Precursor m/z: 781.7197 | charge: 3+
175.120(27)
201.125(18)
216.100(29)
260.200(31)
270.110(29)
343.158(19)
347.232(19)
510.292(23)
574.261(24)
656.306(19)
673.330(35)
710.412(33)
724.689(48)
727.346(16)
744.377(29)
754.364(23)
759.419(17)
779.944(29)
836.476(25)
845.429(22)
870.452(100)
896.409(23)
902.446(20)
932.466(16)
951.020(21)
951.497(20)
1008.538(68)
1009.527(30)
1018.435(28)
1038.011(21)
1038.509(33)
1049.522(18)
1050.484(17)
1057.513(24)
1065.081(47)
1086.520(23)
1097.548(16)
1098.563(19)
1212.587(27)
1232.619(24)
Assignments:
260.200	y2
347.232	y3
510.292	y4
710.412	y6
870.452	y7
1097.548	y9
1212.587	y10
574.261	b6
673.330	b7
744.377	b8
1018.435	b11
656.306	b7-17
727.346	b8-17
343.158	internal-LDN
Sequences that fit: {"APSGNFVAC[Carbamidomethyl]GGLDNIC[Carbamidomethyl]SIYSLK": "99%"}
PTMs: carbamidomethylation on C9 and carbamidomethylation on C16; Bond coverage: 11 of 21; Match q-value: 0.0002; Organism: Homo sapiens; Measured neutral mass: 2342.137 Da; Specificity: one end was not made by the enzyme; Order taken from the database: A1-F6, C9-G11, N14-I15, S17-I18, L21-K22

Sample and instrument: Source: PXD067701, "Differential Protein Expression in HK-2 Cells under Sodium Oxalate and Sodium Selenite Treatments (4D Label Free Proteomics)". Species sampled: Homo sapiens. Sample conditions: strain: HK-2; material: cells. Enzymatic digestion was performed using trypsin. MS/MS on Q Exactive, fragmentation by HCD.